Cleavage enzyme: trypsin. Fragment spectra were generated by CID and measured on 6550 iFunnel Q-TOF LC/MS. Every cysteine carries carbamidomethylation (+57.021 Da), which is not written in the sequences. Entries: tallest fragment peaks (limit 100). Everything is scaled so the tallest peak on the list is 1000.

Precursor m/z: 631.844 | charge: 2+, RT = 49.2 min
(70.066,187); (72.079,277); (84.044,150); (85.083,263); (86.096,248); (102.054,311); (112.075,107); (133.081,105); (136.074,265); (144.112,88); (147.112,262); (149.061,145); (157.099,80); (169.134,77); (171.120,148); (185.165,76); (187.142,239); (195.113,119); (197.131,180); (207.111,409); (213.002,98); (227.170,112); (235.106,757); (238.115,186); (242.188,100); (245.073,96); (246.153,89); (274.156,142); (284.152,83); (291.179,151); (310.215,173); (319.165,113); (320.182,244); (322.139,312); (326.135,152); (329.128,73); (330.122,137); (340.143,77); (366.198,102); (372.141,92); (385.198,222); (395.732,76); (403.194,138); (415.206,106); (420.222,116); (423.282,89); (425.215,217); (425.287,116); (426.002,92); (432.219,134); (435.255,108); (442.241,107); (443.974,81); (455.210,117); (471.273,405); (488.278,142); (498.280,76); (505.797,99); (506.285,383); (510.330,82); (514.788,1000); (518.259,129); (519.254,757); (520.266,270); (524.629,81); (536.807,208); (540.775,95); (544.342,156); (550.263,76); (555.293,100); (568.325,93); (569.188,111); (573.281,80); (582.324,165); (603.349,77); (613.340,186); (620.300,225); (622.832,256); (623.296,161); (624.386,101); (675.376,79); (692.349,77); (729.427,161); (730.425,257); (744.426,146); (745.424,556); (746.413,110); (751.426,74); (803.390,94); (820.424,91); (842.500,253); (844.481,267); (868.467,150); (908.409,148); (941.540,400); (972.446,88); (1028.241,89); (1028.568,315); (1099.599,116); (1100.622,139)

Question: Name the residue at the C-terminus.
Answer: Arginine, symbol R.

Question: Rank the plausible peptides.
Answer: YASPVLLSADAR
Certainty: 99%
Runners-up: none found

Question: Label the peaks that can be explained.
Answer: Imm-P (70.066), Imm-V (72.079), Imm-L/I (86.096), Imm-Y (136.074), a2+ (207.111), b2+ (235.106), y2+ (246.153), b3+ (322.139), y4+ (432.219), y9++ (471.273), internal PVLLS (510.330), y10++ (514.788), b5+ (518.259), y5+ (519.254), b6-H2O+ (613.340), parent-H2O++ (622.832), b7+ (744.426), y7+ (745.424), y8+ (844.481), y9+ (941.540), y10+ (1028.568), y11+ (1099.599)

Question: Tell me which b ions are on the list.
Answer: b2, b3, b5 and b7.

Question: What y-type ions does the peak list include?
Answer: y2, y4, y5, y7, y8, y9, y10 and y11.

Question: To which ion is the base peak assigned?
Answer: Ion y10++ is the peak at m/z 514.788: the last 10 residues (SPVLLSADAR), charge 2+.